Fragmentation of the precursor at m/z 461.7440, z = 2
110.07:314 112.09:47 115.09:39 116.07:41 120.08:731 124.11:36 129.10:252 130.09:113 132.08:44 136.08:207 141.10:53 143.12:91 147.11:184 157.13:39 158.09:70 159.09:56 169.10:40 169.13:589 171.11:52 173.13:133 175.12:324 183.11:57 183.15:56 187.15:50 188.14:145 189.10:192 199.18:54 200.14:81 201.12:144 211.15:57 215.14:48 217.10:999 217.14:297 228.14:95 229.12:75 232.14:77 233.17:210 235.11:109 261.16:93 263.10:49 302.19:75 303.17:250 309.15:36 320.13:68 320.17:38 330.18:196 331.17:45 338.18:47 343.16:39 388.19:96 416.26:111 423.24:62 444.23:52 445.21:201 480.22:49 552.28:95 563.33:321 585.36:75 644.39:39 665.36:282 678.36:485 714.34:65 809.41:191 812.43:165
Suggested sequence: IMDFGLAR 0.50 / LMDFGLAR 0.50
The I/L forms fit the peaks equally well.
Precursor neutral mass: 921.473 Da
Explained peaks (best match): 175.12 is y1; 416.26 is y4; 563.33 is y5; 678.36 is y6; 809.41 is y7; 158.09 is y1-NH3; 331.17 is y6-NH3++; 217.14 is a2; 320.13 is int. DFG; 112.09 is Imm-R-NH3; 120.08 is Imm-F

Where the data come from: The digest was prepared with trypsin. Fragmentation | HCD.